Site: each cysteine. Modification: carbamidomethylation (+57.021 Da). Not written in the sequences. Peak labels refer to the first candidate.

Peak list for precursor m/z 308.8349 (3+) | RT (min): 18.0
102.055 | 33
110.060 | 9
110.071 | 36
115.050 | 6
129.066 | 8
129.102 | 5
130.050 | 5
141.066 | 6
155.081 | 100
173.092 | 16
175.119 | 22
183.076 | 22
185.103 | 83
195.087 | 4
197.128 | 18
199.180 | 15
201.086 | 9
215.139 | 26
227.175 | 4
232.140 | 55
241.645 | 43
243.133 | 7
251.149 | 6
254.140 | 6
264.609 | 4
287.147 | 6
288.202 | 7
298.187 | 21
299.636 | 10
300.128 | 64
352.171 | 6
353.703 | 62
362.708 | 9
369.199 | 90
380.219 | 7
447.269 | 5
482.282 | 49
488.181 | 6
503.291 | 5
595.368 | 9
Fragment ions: 102.06 (a1), 110.07 (imm(H)), 173.09 (a2), 175.12 (y1), 183.08 (b2-H2O), 185.10 (y3 2+), 195.09 (int(HG)), 199.18 (int(II-CO)), 201.09 (b2), 215.14 (int(EI-CO)), 227.18 (int(II)), 232.14 (y2), 241.65 (y4 2+), 243.13 (int(EI)), 251.15 (int(IH)), 298.19 (y5 2+), 352.17 (y3-NH3), 353.70 (y6-H2O 2+), 362.71 (y6 2+), 369.20 (y3), 482.28 (y4), 595.37 (y5)
Ranking:
#1 EAEIIHGR [0.99]
Modifications: none | Chemical formula: C39H65N13O13 | Theoretical neutral mass: 923.4825 Da | Precursor mass error: +0.4 ppm | Explained intensity: 69% | Bonds covered: 6 of 7 | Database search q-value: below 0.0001 | Protein's organism: Marchantia polymorpha | Measured neutral mass: 923.483 Da

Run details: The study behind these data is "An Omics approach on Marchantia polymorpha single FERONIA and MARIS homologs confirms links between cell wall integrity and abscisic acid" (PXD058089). Origin (species): Marchantia polymorpha. Sample details: run type: fraction series; material: thallus with rhizoids; pooled conditions: Tak-1, Tak-2, Mpfer-1, Mpmri-1; extract: strong cation exchange fractionation; fraction: SCX fraction 8. Digestion was done with trypsin. Instrument = Q Exactive Plus; fragmentation = HCD.